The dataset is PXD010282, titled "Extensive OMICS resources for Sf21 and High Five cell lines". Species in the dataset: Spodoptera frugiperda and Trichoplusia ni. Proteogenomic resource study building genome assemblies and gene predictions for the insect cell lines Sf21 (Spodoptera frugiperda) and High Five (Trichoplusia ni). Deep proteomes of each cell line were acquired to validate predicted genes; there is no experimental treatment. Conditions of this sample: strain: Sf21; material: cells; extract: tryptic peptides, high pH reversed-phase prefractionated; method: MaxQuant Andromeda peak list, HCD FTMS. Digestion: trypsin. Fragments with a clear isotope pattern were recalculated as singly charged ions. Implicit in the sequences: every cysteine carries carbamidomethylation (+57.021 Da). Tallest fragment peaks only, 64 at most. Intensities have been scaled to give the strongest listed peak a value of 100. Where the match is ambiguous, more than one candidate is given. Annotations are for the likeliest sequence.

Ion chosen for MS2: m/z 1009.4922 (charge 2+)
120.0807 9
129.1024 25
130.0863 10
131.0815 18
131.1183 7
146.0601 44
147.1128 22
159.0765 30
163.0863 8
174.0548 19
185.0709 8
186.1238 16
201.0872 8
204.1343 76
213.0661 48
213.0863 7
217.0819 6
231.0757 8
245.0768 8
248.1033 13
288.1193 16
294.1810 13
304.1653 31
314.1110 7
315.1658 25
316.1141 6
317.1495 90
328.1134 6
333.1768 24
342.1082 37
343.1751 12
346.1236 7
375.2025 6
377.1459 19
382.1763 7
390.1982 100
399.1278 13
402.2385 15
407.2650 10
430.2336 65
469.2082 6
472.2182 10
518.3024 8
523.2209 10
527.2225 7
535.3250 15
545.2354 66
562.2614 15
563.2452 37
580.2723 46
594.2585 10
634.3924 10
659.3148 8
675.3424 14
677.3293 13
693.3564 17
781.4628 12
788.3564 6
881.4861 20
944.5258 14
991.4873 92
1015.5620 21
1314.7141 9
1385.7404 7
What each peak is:
y(1) +K	147.1128
y(2) +F	294.1810
y(3) +L	407.2650
y(4) +Q	535.3250
y(5) +V	634.3924
y(6) +F	781.4628
y(7) +Y	944.5258
y(8) +A	1015.5620
y(11) +DAL	1314.7141
y(12) +A	1385.7404
b(2) +SA	159.0765
b(3) +E	288.1193
y(1)-18	129.1024
y(1)-17	130.0863
y(4)-17	518.3024
a(2)	131.0815
immonium F	120.0807
Best hit: SAETDEADALAYFVQLFK
Confidence: near certain
Not ruled out: none
Chemical formula: C92H136N20O31
Theoretical neutral mass: 2016.9680 Da
Mass error: +0.9 ppm
Matched intensity: 18%
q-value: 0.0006
Observed mass: 2016.970 Da
Order taken from the database: S1-A2, T4-E6, D8-L10